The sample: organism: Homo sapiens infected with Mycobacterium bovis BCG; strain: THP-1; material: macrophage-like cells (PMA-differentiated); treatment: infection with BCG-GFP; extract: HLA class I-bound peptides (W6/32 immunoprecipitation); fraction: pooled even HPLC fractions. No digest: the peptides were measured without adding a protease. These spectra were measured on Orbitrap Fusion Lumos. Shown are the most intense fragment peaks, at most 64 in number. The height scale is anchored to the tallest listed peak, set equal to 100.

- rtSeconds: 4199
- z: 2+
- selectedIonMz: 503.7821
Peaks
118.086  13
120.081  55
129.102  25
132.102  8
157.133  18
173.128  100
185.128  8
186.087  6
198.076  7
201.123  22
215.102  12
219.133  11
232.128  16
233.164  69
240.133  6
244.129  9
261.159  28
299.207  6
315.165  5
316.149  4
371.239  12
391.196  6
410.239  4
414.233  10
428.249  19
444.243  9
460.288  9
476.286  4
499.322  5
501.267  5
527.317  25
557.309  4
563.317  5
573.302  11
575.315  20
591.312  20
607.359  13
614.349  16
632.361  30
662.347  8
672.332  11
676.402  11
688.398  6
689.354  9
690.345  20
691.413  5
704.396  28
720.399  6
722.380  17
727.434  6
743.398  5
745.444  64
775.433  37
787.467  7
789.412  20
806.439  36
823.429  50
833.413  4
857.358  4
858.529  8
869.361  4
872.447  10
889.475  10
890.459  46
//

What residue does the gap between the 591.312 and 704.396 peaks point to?
The spacing of 113.084 matches leucine or isoleucine (L/I), whose residue mass is 113.084.

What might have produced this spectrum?
SLDKFLANV (0.99)

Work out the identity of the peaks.
118.086 [y1], 120.081 [imm. F], 173.128 [a2], 201.123 [b2], 215.102 [y2-NH3], 232.128 [y2], 316.149 [b3], 391.196 [int. DKF], 444.243 [b4], 460.288 [int. KFLA], 563.317 [y5], 573.302 [b5-H2O], 591.312 [b5], 676.402 [a6], 691.413 [y6], 704.396 [b6], 775.433 [b7], 789.412 [y7-NH3], 806.439 [y7], 872.447 [b8-NH3], 889.475 [b8]

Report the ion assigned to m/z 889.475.
Peak m/z 889.475 -> b8: the first 8 residues (SLDKFLAN), charge 1+.

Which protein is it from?
Hemoglobin subunit alpha (HBA, P01966, Bos taurus), residues 125 to 133.

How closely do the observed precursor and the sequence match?
A theoretical m/z of 503.7820 puts the error at +0.1 ppm.

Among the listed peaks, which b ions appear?
b2, b3, b4, b5, b6, b7 and b8.